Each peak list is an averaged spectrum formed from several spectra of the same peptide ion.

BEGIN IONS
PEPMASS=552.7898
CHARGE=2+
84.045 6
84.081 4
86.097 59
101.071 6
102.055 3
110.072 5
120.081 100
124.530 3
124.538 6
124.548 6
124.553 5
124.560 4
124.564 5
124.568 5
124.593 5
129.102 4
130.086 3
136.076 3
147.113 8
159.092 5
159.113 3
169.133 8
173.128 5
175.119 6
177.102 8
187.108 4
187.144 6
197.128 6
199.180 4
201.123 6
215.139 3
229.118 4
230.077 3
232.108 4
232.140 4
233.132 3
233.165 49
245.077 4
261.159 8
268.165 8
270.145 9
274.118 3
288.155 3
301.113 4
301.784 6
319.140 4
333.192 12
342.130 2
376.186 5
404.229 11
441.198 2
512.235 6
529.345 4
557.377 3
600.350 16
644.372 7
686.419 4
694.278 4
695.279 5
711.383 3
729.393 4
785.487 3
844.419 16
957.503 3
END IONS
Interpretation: FLDEPVAWK - 99%
Calculated mass: 1103.5651 Da
Matched intensity: 67%
Backbone bonds with an ion: 7 of 8
Protein match: Ribosomal small subunit pseudouridine synthase A (rsuA, P0AA43)
Protein positions: 86-94
What each peak is:
m/z 147.113: y1
m/z 333.192: y2
m/z 404.229: y3
m/z 600.350: y5
m/z 729.393: y6
m/z 844.419: y7
m/z 957.503: y8
m/z 261.159: b2
m/z 376.186: b3
m/z 129.102: y1-H2O
m/z 130.086: y1-NH3
m/z 711.383: y6-H2O
m/z 233.165: a2
m/z 169.133: internal-PV-CO
m/z 197.128: internal-PV
m/z 201.123: internal-LD-CO
m/z 229.118: internal-LD
m/z 245.077: internal-DE
m/z 268.165: internal-PVA
m/z 342.130: internal-DEP
m/z 441.198: internal-DEPV
m/z 84.045: Imm-E-H2O
m/z 84.081: Imm-K-NH3
m/z 86.097: Imm-L/I
m/z 102.055: Imm-E
m/z 120.081: Imm-F
m/z 159.092: Imm-W

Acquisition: The sample was sourced from Escherichia coli. Fragmentation technique: HCD.